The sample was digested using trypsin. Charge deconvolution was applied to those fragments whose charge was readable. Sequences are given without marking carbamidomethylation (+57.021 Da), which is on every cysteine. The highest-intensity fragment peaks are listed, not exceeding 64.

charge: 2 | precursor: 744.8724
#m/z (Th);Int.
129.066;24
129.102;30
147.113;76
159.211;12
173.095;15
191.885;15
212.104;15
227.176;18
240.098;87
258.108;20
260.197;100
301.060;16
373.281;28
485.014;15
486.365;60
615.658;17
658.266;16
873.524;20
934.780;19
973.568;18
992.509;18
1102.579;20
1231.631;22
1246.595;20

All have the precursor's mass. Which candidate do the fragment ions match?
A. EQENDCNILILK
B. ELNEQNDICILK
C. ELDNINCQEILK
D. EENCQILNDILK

It is A, EQENDCNILILK. b and y ions that find a matching peak: 7 for A, 4 for B, 4 for C and 3 for D.

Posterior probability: 99%
Peak annotations: {"147.113": "y(1)", "260.197": "y(2)", "373.281": "y(3)", "486.365": "y(4)", "873.524": "y(7)", "1231.631": "y(10)", "258.108": "b(2)", "129.102": "y(1)-H2O", "240.098": "b(2)-H2O", "227.176": "internal IL"}